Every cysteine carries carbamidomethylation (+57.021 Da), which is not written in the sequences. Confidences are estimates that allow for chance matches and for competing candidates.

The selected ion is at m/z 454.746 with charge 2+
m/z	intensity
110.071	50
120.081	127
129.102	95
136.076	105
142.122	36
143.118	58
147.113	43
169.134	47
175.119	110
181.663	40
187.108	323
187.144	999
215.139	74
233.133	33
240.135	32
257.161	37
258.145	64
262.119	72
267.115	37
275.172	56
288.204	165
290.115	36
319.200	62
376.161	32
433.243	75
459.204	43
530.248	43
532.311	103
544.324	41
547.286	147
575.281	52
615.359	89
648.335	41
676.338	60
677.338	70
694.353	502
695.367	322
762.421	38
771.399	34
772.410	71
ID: TLFNNTAK, 99%
PTMs: none
Bond coverage: 5 of 7
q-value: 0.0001
Organism: Mycobacterium tuberculosis
Precursor neutral mass: 907.477 Da
Order not fixed by the main ion series: T1-L2, T6-A7
Assignments:
110.071	50	unassigned
120.081	127	F immonium
129.102	95	y1-18
136.076	105	unassigned
142.122	36	unassigned
143.118	58	unassigned
147.113	43	y1
169.134	47	unassigned
175.119	110	unassigned
181.663	40	unassigned
187.108	323	unassigned
187.144	999	a2
215.139	74	b2
233.133	33	unassigned
240.135	32	unassigned
257.161	37	unassigned
258.145	64	unassigned
262.119	72	internal FN
267.115	37	unassigned
275.172	56	unassigned
288.204	165	unassigned
290.115	36	unassigned
319.200	62	y3
376.161	32	internal FNN
433.243	75	y4
459.204	43	unassigned
530.248	43	unassigned
532.311	103	unassigned
544.324	41	unassigned
547.286	147	y5
575.281	52	unassigned
615.359	89	unassigned
648.335	41	unassigned
676.338	60	y6-18
677.338	70	unassigned
694.353	502	y6
695.367	322	unassigned
762.421	38	unassigned
771.399	34	unassigned
772.410	71	unassigned

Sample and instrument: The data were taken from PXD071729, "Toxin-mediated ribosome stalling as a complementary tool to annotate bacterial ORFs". Sample: Mycobacterium tuberculosis H37Rv. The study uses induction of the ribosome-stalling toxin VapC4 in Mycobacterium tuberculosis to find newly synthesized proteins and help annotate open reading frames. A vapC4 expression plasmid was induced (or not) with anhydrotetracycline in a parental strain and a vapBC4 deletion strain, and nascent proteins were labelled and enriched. Proteolysis: trypsin. Instrument | Orbitrap Eclipse.